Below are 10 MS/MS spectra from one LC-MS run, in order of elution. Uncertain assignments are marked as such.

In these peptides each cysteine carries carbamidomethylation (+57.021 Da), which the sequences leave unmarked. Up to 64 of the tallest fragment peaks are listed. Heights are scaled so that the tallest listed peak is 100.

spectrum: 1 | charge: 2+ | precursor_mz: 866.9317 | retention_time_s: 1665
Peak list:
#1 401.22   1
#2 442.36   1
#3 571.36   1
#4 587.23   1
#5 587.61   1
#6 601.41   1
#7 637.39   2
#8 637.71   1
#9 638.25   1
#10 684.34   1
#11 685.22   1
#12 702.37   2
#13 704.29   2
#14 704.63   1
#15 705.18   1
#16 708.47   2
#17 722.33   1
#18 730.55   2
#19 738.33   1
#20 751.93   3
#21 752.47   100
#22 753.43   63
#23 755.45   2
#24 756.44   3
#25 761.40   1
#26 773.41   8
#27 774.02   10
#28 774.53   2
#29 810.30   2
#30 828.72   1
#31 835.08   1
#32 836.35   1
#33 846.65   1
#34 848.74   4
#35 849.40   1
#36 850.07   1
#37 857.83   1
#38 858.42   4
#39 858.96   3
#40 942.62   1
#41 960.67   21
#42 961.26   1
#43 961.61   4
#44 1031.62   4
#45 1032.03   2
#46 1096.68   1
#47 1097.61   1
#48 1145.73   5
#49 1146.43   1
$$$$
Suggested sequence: ADSVSKNAPPEFQNTK (confidence 90%)
Calculated mass: 1731.8428 Da | Share of listed intensity explained: 18% | Bonds covered: 4 of 15 | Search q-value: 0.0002 | Measured neutral mass: 1731.849 Da
Fragment ions:
- b8-NH3, 756.44
- b8, 773.41
- y14(2+), 774.02
- y8, 960.67
- y9, 1031.62
- y10, 1145.73

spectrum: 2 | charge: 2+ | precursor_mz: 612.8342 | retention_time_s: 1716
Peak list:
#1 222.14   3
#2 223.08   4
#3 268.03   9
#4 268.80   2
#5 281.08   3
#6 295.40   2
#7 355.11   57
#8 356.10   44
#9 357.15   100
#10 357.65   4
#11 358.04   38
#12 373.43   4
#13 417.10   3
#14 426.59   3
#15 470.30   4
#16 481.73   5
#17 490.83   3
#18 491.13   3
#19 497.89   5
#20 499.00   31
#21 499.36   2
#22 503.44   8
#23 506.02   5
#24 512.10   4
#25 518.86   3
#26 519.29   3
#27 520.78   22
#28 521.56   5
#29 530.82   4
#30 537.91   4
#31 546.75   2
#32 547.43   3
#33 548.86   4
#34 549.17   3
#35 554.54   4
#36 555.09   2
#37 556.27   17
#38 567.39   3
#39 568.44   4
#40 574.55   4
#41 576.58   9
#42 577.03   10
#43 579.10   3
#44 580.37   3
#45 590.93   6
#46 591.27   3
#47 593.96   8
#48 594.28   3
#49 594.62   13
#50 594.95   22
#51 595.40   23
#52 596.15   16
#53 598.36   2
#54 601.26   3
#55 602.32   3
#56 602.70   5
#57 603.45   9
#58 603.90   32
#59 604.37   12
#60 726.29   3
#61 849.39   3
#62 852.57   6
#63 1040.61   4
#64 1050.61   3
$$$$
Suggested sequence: LATSSFDKTVR (confidence 99%)
Calculated mass: 1223.6510 Da | Share of listed intensity explained: 41% | Bonds covered: 5 of 10 | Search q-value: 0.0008 | Measured neutral mass: 1223.654 Da
Fragment ions:
- b3-H2O, 268.03
- b4-H2O, 355.11
- y3-H2O, 357.15
- y4, 503.44
- y9(2+), 520.78
- y10(2+), 556.27
- y5-NH3, 601.26
- parent-H2O(2+), 603.90
- y7, 852.57
- y9, 1040.61
- b10, 1050.61

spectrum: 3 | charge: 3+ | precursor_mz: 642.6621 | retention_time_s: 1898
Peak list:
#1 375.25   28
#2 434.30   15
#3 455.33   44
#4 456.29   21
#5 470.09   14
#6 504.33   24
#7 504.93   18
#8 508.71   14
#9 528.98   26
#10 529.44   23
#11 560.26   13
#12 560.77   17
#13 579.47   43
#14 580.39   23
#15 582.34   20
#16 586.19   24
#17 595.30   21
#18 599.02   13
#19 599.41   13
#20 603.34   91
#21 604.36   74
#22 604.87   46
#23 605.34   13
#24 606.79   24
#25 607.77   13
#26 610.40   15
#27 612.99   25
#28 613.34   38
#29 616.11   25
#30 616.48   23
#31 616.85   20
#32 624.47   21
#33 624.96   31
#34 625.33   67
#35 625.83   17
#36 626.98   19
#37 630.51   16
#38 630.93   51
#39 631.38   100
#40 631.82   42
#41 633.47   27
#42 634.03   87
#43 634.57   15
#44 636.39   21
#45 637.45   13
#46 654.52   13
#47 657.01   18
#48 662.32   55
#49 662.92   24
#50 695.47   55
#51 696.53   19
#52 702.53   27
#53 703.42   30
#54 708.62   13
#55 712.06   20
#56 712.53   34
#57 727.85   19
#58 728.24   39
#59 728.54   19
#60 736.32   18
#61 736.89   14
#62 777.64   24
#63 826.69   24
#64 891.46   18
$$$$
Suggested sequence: RGQIPGGNSNGDAVVEVEK (confidence 90%)
Calculated mass: 1924.9603 Da | Share of listed intensity explained: 22% | Bonds covered: 7 of 18 | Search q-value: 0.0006 | Measured neutral mass: 1924.964 Da
Fragment ions:
- y3, 375.25
- b9(2+), 434.30
- b4, 455.33
- y4, 504.33
- y5, 603.34
- b13(2+), 612.99
- y12(2+), 630.93
- b14(2+), 662.32
- y6, 702.53
- b15(2+), 712.06
- y15(2+), 736.32

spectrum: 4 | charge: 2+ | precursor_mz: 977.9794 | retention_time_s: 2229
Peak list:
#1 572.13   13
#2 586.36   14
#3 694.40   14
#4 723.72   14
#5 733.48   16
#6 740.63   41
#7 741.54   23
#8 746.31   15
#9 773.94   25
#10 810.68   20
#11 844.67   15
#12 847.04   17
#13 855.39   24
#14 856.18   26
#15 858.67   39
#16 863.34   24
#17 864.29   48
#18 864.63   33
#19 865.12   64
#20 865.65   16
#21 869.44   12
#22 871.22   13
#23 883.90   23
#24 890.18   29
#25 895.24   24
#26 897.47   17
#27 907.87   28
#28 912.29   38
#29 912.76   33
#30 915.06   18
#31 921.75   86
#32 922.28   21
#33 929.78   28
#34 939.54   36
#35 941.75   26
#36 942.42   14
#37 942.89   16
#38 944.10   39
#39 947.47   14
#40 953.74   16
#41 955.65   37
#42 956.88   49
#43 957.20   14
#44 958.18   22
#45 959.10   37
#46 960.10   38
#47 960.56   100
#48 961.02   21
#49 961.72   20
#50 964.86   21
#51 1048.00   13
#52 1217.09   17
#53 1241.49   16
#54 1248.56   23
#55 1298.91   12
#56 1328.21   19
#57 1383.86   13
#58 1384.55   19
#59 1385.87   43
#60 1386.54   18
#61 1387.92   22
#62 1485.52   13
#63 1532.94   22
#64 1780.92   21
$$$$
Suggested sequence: SPAQSVSGGSLEDPAPVNSR (confidence 90%)
Calculated mass: 1953.9392 Da | Share of listed intensity explained: 14% | Bonds covered: 7 of 19 | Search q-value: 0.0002 | Measured neutral mass: 1953.944 Da
Fragment ions:
- y7, 740.63
- y7 13C, 741.54
- y8, 855.39
- b10, 858.67
- b11-H2O, 953.74
- y13, 1298.91
- b15, 1383.86
- y14, 1385.87
- b19, 1780.92

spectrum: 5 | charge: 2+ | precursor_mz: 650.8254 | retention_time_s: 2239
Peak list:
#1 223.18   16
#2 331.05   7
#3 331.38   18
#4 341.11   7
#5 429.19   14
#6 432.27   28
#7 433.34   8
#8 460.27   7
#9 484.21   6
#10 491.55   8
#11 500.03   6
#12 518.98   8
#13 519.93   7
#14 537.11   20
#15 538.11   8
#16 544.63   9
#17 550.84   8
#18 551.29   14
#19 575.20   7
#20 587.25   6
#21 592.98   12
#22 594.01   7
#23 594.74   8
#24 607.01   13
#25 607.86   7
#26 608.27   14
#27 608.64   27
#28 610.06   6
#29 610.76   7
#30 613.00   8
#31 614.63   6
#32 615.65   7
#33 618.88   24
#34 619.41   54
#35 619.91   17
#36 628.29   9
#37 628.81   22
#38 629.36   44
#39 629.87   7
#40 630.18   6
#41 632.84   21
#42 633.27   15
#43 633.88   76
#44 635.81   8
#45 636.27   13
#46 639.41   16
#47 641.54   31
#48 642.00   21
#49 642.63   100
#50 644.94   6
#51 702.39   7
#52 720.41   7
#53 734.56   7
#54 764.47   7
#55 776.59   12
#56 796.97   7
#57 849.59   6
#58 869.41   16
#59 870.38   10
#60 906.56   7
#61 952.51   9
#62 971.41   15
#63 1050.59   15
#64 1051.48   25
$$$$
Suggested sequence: SIGM(ox)IDHVPGMK (confidence 90%)
Calculated mass: 1299.6315 Da | Share of listed intensity explained: 22% | Bonds covered: 3 of 11 | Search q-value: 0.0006 | Measured neutral mass: 1299.636 Da
Fragment ions:
- y4, 432.27
- y4 13C, 433.34
- y10(2+), 550.84
- b6, 633.27
- parent-H2O(2+), 641.54
- parent-NH3(2+), 642.63
- b8, 869.41
- b8 13C, 870.38

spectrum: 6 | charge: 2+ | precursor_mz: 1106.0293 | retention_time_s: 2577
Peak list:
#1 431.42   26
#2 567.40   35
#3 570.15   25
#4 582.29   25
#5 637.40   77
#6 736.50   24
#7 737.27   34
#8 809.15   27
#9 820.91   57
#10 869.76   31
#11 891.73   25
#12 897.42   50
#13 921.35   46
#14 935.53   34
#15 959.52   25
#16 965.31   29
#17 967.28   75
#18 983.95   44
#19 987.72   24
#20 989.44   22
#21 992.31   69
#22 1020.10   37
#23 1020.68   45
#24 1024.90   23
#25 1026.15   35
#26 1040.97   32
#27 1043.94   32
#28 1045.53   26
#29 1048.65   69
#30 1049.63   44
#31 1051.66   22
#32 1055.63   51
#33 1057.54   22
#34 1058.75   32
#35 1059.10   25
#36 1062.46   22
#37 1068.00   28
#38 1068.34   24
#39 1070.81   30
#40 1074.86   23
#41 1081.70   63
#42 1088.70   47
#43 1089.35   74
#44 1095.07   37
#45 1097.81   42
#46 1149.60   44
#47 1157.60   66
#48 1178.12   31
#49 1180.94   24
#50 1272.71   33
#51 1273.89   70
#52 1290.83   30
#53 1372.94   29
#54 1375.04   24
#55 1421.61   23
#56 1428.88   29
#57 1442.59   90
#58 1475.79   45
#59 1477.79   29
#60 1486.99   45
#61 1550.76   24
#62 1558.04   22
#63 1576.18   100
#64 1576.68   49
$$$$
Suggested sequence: TAVYQYGGVDVHGQVPSYDR (confidence 90%)
Calculated mass: 2210.0392 Da | Share of listed intensity explained: 19% | Bonds covered: 9 of 19 | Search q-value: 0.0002 | Measured neutral mass: 2210.044 Da
Fragment ions:
- y5, 637.40
- y6, 736.50
- y8, 921.35
- y18(2+), 1020.10
- y19(2+), 1055.63
- y9, 1058.75
- y10, 1157.60
- y11, 1272.71
- b12, 1290.83
- y13, 1428.88
- b14, 1475.79

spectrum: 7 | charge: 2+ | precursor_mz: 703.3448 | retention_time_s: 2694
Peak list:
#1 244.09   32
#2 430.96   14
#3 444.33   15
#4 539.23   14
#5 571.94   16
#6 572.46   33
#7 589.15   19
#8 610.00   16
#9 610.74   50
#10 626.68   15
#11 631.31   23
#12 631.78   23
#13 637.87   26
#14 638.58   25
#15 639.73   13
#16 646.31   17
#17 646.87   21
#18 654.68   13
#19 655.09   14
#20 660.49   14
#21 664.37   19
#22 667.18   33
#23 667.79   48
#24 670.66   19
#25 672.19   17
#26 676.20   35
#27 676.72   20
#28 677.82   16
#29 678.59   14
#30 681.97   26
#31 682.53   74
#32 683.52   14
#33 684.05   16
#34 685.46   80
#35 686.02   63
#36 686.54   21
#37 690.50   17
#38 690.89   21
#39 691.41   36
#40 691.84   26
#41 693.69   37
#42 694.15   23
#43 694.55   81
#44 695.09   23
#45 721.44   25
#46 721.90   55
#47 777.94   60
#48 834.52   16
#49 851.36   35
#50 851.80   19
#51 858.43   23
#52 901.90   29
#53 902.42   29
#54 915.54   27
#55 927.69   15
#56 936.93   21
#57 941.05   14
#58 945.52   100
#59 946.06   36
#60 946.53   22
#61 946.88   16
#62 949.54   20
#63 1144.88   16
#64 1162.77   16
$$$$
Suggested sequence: IGGTQDMMQSLPK (confidence 98%)
Calculated mass: 1404.6741 Da | Share of listed intensity explained: 13% | Bonds covered: 5 of 12 | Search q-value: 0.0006 | Measured neutral mass: 1404.675 Da
Fragment ions:
- y2, 244.09
- y4, 444.33
- y5, 572.46
- y12(2+), 646.87
- parent-H2O(2+), 694.55
- y7 or b8, 834.52
- y8, 949.54
- b11, 1162.77

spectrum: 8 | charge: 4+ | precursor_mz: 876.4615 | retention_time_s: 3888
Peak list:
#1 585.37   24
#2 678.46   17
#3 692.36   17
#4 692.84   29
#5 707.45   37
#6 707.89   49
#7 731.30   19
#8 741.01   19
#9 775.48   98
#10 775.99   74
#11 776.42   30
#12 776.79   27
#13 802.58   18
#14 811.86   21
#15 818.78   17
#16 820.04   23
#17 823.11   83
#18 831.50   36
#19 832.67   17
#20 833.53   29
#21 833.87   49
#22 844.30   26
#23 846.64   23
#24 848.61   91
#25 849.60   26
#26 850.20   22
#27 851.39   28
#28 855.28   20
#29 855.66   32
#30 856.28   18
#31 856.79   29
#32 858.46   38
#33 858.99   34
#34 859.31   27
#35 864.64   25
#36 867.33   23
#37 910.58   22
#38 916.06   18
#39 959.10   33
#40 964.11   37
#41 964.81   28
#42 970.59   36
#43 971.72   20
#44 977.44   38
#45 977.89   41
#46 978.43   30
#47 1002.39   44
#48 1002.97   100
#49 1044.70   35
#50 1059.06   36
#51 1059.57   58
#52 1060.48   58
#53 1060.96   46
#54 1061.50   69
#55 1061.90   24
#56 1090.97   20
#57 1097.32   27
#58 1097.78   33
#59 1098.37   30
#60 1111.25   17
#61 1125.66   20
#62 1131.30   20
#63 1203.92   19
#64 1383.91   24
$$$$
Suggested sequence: ITNGLDFEDKLHPGGPFDPLGLAKDPEQGALLK (confidence 99%)
Calculated mass: 3501.8144 Da | Share of listed intensity explained: 23% | Bonds covered: 13 of 32 | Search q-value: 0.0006 | Measured neutral mass: 3501.817 Da
Fragment ions:
- y11(2+), 585.37
- b12(2+), 692.36
- y21(3+), 707.45
- b23(3+), 802.58
- b16(2+), 846.64
- y8, 855.66
- b26(3+), 916.06
- b27(3+), 959.10
- y27(3+), 964.11
- y9, 970.59
- y9 13C, 971.72
- b18(2+), 977.89
- y28(3+), 1002.39
- y30(3+), 1059.06
- y21(2+), 1060.96
- y10, 1098.37
- b21(2+), 1111.25

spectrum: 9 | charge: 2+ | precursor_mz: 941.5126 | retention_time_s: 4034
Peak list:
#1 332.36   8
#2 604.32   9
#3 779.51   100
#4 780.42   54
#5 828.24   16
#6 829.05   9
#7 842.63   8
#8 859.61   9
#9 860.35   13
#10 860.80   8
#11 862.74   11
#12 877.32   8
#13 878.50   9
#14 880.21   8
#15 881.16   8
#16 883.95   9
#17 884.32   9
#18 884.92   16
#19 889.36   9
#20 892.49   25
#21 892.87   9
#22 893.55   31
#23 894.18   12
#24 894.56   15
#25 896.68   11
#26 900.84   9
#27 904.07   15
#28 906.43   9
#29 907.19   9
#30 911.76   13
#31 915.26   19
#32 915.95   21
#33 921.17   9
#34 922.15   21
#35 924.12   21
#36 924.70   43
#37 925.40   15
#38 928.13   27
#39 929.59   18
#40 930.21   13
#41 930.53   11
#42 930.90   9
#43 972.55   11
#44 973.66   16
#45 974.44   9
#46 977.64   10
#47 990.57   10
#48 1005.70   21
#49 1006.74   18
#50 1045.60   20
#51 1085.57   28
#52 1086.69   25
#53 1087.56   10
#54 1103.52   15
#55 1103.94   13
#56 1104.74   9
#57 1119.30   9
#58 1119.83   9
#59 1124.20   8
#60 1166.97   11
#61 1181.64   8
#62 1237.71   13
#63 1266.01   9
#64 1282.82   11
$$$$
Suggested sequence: TLGNSQYILLPFQPYK (confidence 60%) / other (confidence 40%)
Measured neutral mass: 1881.011 Da
Fragment ions:
- y6, 779.51
- y6 13C, 780.42
- b8, 877.32
- y7, 892.49
- b9-H2O, 972.55
- b9, 990.57
- y8, 1005.70
- b10-H2O, 1085.57
- b10, 1103.52

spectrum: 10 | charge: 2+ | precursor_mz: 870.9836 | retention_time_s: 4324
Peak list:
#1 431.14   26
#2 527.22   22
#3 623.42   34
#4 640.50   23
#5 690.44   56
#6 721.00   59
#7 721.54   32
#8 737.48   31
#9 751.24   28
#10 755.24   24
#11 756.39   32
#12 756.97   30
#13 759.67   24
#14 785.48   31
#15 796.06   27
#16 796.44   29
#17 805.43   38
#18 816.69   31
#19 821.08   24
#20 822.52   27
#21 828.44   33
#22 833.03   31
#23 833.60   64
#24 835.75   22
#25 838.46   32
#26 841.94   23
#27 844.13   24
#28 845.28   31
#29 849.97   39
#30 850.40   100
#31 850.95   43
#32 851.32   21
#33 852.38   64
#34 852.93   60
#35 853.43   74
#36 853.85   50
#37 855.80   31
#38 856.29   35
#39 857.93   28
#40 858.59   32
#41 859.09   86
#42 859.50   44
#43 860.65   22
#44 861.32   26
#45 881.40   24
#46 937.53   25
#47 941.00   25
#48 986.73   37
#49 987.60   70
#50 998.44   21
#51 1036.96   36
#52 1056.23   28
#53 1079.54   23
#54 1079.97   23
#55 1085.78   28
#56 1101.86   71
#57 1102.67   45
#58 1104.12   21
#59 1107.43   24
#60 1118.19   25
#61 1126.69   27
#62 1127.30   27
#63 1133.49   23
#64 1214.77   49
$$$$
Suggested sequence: LNDALLNLPSPFADIK (confidence 90%)
Calculated mass: 1739.9458 Da | Share of listed intensity explained: 17% | Bonds covered: 4 of 15 | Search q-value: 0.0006 | Measured neutral mass: 1739.953 Da
Fragment ions:
- b5, 527.22
- b6-NH3, 623.42
- b6, 640.50
- y6, 690.44
- b7-NH3, 737.48
- y9, 987.60
- y10, 1101.86
- y10 13C, 1102.67
- y11, 1214.77

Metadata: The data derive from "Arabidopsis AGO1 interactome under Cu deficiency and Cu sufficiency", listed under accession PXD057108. The sample analysed here came from Arabidopsis thaliana. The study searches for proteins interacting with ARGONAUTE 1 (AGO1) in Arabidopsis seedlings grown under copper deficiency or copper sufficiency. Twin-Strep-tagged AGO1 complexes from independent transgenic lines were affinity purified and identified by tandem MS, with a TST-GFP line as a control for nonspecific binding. Sample conditions: strain: Col-0; material: seedlings; time: 12 days growth; extract: Strep-Tactin affinity purification of TST-AGO1 complexes. Digestion was done with trypsin. Mass spectrometer Orbitrap Fusion, fragmentation CID. Expect fragment mass errors of up to 0.5 m/z.